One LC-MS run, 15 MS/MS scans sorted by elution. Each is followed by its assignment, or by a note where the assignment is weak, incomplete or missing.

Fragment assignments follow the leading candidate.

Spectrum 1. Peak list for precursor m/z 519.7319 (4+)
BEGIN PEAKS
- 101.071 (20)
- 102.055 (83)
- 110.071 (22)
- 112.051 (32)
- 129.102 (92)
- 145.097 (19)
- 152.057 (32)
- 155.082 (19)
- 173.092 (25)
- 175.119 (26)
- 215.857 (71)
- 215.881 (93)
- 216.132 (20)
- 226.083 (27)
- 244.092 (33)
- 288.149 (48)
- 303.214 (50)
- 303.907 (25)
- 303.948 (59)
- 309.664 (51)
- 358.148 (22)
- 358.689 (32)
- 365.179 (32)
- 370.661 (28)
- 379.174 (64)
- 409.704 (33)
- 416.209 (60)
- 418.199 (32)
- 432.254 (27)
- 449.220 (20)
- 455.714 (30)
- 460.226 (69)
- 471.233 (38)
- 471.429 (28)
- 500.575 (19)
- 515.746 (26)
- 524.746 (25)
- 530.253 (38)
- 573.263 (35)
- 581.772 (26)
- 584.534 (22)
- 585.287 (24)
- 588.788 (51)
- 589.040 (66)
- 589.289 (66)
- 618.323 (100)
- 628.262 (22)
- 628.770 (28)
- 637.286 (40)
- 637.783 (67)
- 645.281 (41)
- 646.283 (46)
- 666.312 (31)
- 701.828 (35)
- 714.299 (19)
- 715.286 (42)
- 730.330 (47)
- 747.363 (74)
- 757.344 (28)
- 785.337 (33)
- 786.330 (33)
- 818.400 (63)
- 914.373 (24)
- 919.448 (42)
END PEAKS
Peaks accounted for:
- 175.119: y1 +R
- 303.214: y2 +K
- 432.254: y3 +E
- 618.323: y5 +GE
- 309.664: y5^2+
- 747.363: y6 +E
- 818.400: y7 +A
- 409.704: y7^2+
- 919.448: y8 +T
- 460.226: y8^2+
- 524.746: y9^2+ +E
- 581.772: y10^2+ +N
- 288.149: b2 +RM
- 416.209: b3 +Q
- 530.253: b4 +N
- 645.281: b5 +D
- 714.299: b6 +S[-18.0106]
- 785.337: b7 +A
- 914.373: b8 +E
- 730.330: y6-NH3
- 365.179: y6-H2O^2+
- 515.746: y9-H2O^2+
- 573.263: y10-NH3^2+
- 637.286: y11-H2O^2+
- 637.783: y11-NH3^2+
- 757.344: a7
- 145.097: internal TA-CO
- 155.082: internal TA-H2O
- 173.092: internal TA
- 226.083: internal EN-H2O
- 244.092: internal EN
- 101.071: immonium Q
- 102.055: immonium E
Best match: RMQNDS[-18.0106]AENETAEGEEKR (50%); RMQNDSAE[-18.0106]NETAEGEEKR (35%)
The fragments leave the site open.

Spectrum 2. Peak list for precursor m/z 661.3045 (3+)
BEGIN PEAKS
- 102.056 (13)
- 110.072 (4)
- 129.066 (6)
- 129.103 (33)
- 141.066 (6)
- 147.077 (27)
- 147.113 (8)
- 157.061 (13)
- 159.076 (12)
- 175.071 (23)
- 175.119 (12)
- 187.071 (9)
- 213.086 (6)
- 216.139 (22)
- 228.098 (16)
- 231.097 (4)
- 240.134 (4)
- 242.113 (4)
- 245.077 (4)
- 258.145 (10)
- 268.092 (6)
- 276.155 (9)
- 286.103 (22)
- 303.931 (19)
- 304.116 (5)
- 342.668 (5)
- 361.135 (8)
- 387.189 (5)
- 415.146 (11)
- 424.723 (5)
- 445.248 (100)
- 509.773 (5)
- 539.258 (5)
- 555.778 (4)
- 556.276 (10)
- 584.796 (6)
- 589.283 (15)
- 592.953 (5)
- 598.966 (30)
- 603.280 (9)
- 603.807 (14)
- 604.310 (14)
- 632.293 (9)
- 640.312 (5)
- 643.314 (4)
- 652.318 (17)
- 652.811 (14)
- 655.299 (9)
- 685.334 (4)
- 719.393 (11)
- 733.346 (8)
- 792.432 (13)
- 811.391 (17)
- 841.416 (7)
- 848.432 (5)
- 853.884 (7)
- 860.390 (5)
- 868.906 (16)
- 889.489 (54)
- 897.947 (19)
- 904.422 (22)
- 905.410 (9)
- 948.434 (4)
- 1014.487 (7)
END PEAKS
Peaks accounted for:
- 147.113: y1 +K
- 276.155: y2 +E
- 719.393: y6
- 848.432: y7 +E
- 424.723: y7^2+
- 539.258: y9^2+ +ND
- 733.346: y12^2+ +KME
- 811.391: y14^2+ +GV
- 868.906: y15^2+ +N[+0.9840]
- 904.422: y16^2+ +A
- 603.280: y16^3+
- 632.293: y17^3+ +S
- 175.071: b2 +SS
- 361.135: b4 +AN[+0.9840]
- 905.410: b9
- 853.884: b16^2+
- 129.103: y1-H2O
- 258.145: y2-H2O
- 387.189: y3-H2O
- 860.390: y15-NH3^2+
- 157.061: b2-H2O
- 228.098: b3-H2O
- 147.077: a2
- 655.299: parent-H2O^3+
- 102.056: immonium E
Best match: SSAN[+0.9840]GVKMENDESVKEEK (99%)

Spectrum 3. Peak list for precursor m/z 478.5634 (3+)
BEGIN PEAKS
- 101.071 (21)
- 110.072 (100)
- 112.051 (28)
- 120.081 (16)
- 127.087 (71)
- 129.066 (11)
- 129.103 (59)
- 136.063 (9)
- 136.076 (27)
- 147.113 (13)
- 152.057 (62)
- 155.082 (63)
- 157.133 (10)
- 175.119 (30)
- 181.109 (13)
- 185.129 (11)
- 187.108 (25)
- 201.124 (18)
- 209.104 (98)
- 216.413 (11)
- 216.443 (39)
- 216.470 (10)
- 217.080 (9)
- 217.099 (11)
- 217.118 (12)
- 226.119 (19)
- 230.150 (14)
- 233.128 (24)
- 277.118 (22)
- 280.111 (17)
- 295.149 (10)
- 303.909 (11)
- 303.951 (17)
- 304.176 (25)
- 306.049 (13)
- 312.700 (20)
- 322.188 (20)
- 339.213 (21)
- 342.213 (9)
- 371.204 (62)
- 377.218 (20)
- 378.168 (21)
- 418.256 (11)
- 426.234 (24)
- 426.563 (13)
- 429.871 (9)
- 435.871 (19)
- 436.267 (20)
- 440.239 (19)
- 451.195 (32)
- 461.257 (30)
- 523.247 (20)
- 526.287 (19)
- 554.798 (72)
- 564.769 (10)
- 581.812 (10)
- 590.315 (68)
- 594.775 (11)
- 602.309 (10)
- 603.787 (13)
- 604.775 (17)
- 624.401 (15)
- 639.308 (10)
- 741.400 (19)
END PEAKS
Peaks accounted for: no ion series assigned
Best match: unknown

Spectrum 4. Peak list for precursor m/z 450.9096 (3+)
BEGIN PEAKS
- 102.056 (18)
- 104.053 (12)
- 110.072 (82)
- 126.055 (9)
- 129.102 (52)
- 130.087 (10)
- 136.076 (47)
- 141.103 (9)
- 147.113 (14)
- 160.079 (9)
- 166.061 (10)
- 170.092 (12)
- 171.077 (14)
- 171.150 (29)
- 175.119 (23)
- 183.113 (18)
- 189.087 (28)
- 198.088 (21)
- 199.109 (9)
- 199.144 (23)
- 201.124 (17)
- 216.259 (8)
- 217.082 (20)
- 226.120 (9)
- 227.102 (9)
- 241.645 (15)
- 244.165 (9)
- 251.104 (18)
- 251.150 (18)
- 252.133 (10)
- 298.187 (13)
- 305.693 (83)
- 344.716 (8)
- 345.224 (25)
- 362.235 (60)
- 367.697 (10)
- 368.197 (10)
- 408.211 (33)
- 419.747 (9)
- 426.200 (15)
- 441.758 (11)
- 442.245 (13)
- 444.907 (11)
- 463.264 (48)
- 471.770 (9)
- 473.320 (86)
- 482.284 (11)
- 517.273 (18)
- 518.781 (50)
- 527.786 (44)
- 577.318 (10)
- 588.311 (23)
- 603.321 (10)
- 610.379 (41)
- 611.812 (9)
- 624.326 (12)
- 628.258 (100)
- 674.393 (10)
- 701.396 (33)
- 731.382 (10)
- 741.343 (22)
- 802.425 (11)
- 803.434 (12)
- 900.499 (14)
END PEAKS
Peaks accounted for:
- 147.113: y1 +K
- 473.320: y4 +GLR
- 610.379: y5 +H
- 305.693: y5^2+
- 362.235: y6^2+ +I
- 419.747: y7^2+ +D
- 463.264: y8^2+ +S
- 527.786: y9^2+ +E
- 577.318: y10^2+ +V
- 198.088: b2 +QS[-18.0106]
- 426.200: b4 +VE
- 628.258: b6 +SD
- 741.343: b7 +I
- 129.102: y1-H2O
- 130.087: y1-NH3
- 518.781: y9-H2O^2+
- 603.321: y11-NH3^2+
- 170.092: a2
- 444.907: parent-H2O^3+
- 189.087: internal ES-CO
- 217.082: internal ES
- 251.150: internal IH
- 102.056: immonium E
- 110.072: immonium H
Best match: QS[-18.0106]VESDIHGLRK (75%); QSVE[-18.0106]SDIHGLRK (10%)
The fragments leave the site open.

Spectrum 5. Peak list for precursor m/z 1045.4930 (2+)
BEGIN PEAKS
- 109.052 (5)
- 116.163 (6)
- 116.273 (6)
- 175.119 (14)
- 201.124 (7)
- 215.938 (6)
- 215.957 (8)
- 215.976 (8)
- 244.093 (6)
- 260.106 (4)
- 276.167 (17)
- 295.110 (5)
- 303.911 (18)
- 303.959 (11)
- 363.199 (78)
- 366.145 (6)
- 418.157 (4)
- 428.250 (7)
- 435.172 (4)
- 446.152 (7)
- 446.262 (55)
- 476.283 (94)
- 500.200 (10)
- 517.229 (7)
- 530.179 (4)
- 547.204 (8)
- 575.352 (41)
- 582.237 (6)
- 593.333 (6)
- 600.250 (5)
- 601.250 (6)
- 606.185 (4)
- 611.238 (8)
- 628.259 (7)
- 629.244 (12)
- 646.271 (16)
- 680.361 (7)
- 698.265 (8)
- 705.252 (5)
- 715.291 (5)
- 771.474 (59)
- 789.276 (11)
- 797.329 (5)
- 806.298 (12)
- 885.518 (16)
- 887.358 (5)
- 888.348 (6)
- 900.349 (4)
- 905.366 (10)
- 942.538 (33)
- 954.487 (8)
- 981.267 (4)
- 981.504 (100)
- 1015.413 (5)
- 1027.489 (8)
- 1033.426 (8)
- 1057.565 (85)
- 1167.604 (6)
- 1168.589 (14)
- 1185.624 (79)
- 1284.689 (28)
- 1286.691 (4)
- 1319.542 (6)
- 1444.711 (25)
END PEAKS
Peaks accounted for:
- 175.119: y1 +R
- 276.167: y2 +T
- 363.199: y3 +S
- 476.283: y4 +L
- 575.352: y5 +V
- 771.474: y7 +PV
- 885.518: y8 +N
- 942.538: y9 +G
- 1057.565: y10 +N[+0.9840]
- 1185.624: y11 +Q
- 1284.689: y12 +V
- 1444.711: y13 +C[+57.0215]
- 201.124: b2 +VT
- 517.229: b5 +SDN
- 646.271: b6 +E
- 806.298: b7 +C[+57.0215]
- 905.366: b8 +V
- 1033.426: b9 +Q
- 1167.604: y11-H2O
- 1168.589: y11-NH3
- 500.200: b5-NH3
- 628.259: b6-H2O
- 629.244: b6-NH3
- 789.276: b7-NH3
- 887.358: b8-H2O
- 888.348: b8-NH3
- 1015.413: b9-H2O
- 244.093: internal NE
- 260.106: internal C[+57.0215]V
- 418.157: internal TSDN
- 446.152: internal SDNE
Best match: VTSDNEC[+57.0215]VQN[+0.9840]GNPVVLSTR (99%)

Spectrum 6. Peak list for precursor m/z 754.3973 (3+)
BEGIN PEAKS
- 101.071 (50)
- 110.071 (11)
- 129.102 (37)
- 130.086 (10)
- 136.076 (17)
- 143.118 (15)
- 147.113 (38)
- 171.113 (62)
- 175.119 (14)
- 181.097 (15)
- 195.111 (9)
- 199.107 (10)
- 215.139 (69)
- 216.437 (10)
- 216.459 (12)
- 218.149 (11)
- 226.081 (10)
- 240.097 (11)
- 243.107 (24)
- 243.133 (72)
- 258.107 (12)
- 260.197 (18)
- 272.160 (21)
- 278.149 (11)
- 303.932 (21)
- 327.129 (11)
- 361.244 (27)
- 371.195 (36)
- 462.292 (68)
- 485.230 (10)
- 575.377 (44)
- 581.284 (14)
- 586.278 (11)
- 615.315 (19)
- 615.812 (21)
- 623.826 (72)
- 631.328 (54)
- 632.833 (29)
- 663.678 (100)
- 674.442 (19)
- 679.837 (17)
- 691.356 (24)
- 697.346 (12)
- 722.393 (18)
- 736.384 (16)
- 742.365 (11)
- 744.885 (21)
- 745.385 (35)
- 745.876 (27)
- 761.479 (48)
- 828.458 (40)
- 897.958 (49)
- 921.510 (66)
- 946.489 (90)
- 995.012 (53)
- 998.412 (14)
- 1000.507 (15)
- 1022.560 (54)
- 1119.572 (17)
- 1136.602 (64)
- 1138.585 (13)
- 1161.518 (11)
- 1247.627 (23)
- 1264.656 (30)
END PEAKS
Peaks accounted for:
- 175.119: y1 +R
- 828.458: y7
- 1000.507: y9 +GD
- 897.958: y16^2+
- 995.012: y18^2+ +PP
- 663.678: y18^3+
- 171.113: b2 +VA
- 272.160: b3 +T
- 143.118: a2
- 101.071: immonium Q
Best match: VATPPPSAQPWKGDPSEQLVR at M+1 (90%)

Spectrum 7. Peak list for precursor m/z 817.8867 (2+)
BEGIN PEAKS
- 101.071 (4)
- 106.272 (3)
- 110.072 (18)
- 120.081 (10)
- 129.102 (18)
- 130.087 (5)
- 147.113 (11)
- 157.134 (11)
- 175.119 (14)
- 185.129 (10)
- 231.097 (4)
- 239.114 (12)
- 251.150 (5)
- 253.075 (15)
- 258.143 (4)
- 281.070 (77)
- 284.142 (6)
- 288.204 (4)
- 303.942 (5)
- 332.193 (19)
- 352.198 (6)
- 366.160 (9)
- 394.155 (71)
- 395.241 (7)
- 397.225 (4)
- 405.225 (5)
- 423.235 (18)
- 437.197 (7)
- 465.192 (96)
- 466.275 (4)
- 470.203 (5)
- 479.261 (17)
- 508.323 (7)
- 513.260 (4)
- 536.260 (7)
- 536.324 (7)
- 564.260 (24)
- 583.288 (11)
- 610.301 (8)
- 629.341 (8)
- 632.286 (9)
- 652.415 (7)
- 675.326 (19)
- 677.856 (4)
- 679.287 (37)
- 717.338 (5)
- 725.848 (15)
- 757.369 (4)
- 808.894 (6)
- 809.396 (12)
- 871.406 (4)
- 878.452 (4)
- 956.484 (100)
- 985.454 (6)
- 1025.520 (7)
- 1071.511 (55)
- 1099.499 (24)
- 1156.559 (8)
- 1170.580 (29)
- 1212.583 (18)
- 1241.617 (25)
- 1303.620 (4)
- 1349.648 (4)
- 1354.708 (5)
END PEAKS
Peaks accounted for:
- 175.119: y1 +R
- 466.275: y3 +YK
- 629.341: y4 +Y
- 956.484: y7 +PTE
- 1071.511: y8 +D
- 536.260: y8^2+
- 1170.580: y9 +V
- 1241.617: y10 +A
- 1354.708: y11 +L
- 677.856: y11^2+
- 281.070: b2 +C[+39.9949]H
- 394.155: b3 +L
- 465.192: b4 +A
- 564.260: b5 +V
- 679.287: b6 +D
- 253.075: a2
- 366.160: a3
- 437.197: a4
- 157.134: internal LA-CO
- 185.129: internal LA
- 231.097: internal TE
- 251.150: internal HL
- 110.072: immonium H
Best match: C[+39.9949]HLAVDPTEYYKR (75%)

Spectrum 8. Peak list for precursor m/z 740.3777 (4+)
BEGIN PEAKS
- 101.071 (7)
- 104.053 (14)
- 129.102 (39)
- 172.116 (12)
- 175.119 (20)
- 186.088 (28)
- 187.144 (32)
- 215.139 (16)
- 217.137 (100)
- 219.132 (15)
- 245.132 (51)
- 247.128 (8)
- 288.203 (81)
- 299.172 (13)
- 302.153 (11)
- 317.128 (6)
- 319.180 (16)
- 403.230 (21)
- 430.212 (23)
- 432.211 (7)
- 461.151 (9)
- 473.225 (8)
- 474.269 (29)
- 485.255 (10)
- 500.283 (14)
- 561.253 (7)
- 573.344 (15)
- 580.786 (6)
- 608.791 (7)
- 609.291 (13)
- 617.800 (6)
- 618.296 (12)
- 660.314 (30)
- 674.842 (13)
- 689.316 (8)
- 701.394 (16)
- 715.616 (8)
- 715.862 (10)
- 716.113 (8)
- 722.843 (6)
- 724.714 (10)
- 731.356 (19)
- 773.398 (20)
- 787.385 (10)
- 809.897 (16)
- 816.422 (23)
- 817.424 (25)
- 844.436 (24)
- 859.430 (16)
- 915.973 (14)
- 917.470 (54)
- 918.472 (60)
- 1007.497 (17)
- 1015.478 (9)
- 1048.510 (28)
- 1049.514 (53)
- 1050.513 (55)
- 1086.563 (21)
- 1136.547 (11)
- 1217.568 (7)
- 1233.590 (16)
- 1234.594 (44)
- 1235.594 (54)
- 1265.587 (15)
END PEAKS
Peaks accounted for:
- 175.119: y1 +R
- 288.203: y2 +I
- 317.128: b4
- 430.212: b5 +I
- 561.253: b6 +M
- 773.398: b8 +LV
- 809.897: b15-H2O^2+
- 1233.590: b22-NH3^2+
- 101.071: a2
- 302.153: internal MGI
- 104.053: immonium M
Best match: GAMGIMLVYDITNEKSFDNIRNWIR at M+2 (85%)

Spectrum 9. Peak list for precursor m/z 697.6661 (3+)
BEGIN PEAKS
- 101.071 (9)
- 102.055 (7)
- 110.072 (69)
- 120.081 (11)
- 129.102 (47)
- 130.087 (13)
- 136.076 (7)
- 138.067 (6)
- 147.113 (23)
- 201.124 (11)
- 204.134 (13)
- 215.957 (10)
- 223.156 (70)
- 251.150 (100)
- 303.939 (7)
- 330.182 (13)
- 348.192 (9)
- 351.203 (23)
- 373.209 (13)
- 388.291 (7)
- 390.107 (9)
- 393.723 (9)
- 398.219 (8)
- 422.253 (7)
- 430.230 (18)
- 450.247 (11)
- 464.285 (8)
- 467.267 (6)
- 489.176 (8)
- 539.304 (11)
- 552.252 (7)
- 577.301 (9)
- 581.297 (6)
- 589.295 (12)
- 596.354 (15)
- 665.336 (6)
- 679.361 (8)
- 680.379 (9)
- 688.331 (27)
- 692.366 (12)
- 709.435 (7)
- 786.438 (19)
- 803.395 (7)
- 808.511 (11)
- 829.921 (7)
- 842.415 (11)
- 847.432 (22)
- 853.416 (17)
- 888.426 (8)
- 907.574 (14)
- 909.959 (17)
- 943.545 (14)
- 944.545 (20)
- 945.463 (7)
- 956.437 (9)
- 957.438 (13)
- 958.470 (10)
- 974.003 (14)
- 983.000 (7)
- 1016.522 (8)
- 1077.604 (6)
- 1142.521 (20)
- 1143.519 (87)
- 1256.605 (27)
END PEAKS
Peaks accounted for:
- 147.113: y1 +K
- 786.438: y7
- 393.723: y7^2+
- 958.470: y9 +GD
- 129.102: y1-H2O
- 130.087: y1-NH3
- 201.124: a2
- 101.071: immonium Q
- 102.055: immonium E
- 120.081: immonium F
Best match: LDDRMPFEGAGDPDQVSLK at M+1 (60%); VTFPDNYDAEERDKTYK (10%)
Different peptides fit this precursor.

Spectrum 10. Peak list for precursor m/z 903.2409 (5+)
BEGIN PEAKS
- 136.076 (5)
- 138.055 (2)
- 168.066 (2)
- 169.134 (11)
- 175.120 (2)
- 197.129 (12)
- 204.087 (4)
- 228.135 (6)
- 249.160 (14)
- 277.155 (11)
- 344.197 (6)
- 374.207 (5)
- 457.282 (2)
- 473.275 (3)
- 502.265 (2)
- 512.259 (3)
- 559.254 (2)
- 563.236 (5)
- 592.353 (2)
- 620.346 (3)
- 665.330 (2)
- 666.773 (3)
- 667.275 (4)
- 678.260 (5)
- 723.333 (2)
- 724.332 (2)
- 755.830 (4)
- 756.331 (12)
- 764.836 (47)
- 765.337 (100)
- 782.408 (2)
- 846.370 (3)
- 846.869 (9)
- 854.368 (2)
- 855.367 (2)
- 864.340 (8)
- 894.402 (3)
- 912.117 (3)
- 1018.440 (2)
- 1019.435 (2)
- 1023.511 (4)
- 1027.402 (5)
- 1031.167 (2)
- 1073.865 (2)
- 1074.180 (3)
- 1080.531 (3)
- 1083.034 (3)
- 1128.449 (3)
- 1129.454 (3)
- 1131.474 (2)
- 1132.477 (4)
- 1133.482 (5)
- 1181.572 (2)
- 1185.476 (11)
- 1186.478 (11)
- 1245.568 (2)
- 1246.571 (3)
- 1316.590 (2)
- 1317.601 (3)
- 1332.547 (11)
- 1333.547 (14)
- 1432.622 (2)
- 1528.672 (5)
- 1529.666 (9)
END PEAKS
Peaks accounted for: no ion series assigned
Best match: no reliable match

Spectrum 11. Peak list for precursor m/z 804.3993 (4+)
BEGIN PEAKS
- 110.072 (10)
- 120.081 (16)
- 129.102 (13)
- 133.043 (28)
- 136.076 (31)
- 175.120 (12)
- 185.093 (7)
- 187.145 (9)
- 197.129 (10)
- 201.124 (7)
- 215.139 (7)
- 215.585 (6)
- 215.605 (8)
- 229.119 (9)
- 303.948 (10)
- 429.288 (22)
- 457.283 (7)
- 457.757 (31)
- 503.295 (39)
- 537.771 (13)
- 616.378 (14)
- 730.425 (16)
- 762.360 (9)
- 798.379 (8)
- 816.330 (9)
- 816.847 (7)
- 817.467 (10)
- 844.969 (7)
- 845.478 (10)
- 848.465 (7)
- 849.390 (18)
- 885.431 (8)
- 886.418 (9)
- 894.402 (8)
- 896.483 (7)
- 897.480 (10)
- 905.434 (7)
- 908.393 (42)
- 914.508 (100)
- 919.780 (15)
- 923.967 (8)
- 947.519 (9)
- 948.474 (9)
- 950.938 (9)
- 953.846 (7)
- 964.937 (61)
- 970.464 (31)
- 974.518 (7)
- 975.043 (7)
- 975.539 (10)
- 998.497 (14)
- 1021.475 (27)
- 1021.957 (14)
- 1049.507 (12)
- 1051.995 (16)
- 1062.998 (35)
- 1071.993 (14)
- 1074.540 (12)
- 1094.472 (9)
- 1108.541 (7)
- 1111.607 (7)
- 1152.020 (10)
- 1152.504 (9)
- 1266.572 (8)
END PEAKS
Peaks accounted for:
- 175.120: y1 +R
- 762.360: y6
- 849.390: y7 +S
- 948.474: y8 +V
- 1049.507: y9 +T
- 970.464: y17^2+
- 1051.995: y18^2+ +Y
- 1108.541: y19^2+ +I
- 886.418: b8
- 457.283: b4-H2O
- 1074.540: b19-H2O^2+
- 110.072: immonium H
- 120.081: immonium F
- 133.043: immonium C(cam)
- 136.076: immonium Y
Best match: IFTLPGN[-17.0265]C[+57.0215]LIYPAHDYHGLTVSTVEEER (35%)

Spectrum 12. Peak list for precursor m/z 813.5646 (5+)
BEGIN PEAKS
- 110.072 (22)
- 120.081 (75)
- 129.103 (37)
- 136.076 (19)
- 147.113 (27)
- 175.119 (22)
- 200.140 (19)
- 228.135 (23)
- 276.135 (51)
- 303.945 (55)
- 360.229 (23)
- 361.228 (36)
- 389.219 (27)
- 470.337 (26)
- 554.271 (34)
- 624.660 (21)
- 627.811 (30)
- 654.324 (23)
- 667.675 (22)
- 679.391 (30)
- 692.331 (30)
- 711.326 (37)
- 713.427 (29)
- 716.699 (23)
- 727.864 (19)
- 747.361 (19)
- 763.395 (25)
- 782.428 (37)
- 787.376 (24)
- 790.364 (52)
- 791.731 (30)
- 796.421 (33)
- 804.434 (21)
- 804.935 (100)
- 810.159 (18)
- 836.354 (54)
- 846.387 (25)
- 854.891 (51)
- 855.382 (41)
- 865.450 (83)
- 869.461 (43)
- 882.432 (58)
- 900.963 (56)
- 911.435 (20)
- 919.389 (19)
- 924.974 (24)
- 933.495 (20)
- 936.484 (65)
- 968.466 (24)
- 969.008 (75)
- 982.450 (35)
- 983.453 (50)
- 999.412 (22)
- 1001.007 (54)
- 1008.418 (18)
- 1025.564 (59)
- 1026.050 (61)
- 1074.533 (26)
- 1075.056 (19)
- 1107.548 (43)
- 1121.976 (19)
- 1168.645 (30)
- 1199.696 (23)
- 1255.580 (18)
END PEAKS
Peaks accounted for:
- 147.113: y1 +K
- 711.326: y11^2+
- 790.364: y13^2+ +SA
- 854.891: y14^2+ +E
- 911.435: y15^2+ +I
- 968.466: y16^2+ +N
- 836.354: b14^2+
- 1008.418: b17^2+ +PC[+57.0215]S
- 1121.976: b19^2+ +LN
- 129.103: y1-H2O
- 846.387: y14-NH3^2+
- 999.412: b17-H2O^2+
- 810.159: parent-NH3^5+
- 110.072: immonium H
- 136.076: immonium Y
Best match: AQSSC[+57.0215]HDKLDWLDDPC[+57.0215]SLNIESAN[+0.9840]YAEHWC[+57.0215]SLLK (50%)

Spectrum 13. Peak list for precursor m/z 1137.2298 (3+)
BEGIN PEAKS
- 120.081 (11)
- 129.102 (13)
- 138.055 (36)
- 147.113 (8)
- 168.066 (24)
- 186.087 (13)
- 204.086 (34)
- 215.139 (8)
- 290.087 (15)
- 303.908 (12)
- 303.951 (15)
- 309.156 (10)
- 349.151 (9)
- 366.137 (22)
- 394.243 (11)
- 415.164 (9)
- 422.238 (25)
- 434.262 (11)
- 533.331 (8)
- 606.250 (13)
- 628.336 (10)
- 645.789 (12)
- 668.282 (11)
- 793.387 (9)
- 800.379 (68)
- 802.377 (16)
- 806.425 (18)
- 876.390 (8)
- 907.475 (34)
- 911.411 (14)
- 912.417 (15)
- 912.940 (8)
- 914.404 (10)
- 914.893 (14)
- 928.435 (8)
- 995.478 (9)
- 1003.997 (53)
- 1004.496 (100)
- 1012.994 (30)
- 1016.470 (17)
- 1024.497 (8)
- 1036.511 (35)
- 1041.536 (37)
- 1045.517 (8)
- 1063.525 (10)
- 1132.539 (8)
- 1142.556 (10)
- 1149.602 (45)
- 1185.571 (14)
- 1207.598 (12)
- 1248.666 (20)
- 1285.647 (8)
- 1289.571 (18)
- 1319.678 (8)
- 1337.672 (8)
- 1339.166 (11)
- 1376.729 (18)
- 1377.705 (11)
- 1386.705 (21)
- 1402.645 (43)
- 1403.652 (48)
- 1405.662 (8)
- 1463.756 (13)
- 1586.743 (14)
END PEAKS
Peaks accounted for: no ion series assigned
Best match: unassigned

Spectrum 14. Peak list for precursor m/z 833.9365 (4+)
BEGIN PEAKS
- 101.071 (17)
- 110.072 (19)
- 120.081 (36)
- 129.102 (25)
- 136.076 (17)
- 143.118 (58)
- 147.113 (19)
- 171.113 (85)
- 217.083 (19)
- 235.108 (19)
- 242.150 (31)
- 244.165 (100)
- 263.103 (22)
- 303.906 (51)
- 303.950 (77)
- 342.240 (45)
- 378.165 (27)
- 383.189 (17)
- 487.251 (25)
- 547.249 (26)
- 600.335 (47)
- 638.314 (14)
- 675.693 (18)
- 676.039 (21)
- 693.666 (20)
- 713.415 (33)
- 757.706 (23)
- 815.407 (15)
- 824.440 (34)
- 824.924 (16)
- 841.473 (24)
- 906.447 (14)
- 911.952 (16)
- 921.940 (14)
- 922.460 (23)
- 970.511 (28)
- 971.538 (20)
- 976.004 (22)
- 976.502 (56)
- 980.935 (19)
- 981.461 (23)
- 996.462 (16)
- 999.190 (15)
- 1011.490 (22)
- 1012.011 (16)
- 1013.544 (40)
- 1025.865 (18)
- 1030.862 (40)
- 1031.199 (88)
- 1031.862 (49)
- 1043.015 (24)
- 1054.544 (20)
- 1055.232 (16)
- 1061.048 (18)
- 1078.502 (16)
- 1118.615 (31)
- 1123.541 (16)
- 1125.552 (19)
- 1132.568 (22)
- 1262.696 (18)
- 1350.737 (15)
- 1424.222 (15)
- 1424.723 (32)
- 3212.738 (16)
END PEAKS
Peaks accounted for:
- 147.113: y1 +K
- 244.165: y2 +P
- 487.251: y4 +QD
- 600.335: y5 +L
- 713.415: y6 +L
- 841.473: y7 +Q
- 970.511: y8 +E
- 1031.199: y28^3+
- 171.113: b2 +GL
- 242.150: b3 +A
- 1132.568: b22^2+
- 129.102: y1-H2O
- 824.440: y7-NH3
- 1061.048: y19-NH3^2+
- 1424.222: y26-H2O^2+
- 1424.723: y26-NH3^2+
- 143.118: a2
- 378.165: internal DYV
- 101.071: immonium Q
- 110.072: immonium H
- 136.076: immonium Y
Best match: GLAPEVADR[+0.9840]IGDYVQQHGGVSLVEQLLQDPK (25%); GLAPEVADRIGDYVQQ[+0.9840]HGGVSLVEQLLQDPK (25%); GLAPEVADRIGDYVQ[+0.9840]QHGGVSLVEQLLQDPK (20%); GLAPEVADRIGDYVQQHGGVSLVEQLLQDPK at M+1 (10%)

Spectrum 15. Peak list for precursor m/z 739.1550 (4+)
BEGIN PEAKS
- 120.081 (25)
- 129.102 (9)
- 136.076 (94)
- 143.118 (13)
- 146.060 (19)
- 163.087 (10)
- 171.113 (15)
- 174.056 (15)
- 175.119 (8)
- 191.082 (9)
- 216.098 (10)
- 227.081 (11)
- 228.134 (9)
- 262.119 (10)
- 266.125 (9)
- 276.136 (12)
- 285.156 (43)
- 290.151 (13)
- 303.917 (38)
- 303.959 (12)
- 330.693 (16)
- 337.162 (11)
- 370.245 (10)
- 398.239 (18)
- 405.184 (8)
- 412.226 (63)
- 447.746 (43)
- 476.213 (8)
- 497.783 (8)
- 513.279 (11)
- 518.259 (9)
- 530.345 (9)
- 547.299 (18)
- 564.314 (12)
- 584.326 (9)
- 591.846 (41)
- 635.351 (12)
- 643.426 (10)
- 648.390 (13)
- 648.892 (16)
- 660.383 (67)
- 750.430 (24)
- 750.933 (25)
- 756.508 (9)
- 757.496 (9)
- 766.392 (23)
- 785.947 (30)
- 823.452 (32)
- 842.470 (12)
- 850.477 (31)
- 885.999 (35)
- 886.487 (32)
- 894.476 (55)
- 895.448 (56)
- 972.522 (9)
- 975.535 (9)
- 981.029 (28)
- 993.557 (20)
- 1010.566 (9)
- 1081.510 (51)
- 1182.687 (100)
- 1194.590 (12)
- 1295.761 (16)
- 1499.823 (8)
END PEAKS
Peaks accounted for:
- 175.119: y1 +R
- 266.125: b3 +GHA
- 337.162: b4 +A
- 547.299: b6 +PI
- 660.383: b7 +L
- 330.693: b7^2+
- 823.452: b8 +Y
- 412.226: b8^2+
- 894.476: b9 +A
- 447.746: b9^2+
- 993.557: b10 +V
- 975.535: b10-H2O
- 136.076: immonium Y
Best match: GHAAPILYAVWVEVGRIC[+57.0215]ESDLLNLR at M+2 (60%)

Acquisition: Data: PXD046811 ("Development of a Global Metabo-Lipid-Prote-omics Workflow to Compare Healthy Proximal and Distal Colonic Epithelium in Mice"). The sample was prepared from Mus musculus. Conditions of this sample: genotype: wild type; health: healthy. Proteins were digested with trypsin. The instrument in this experiment was Q Exactive HF-X; ions were fragmented by HCD.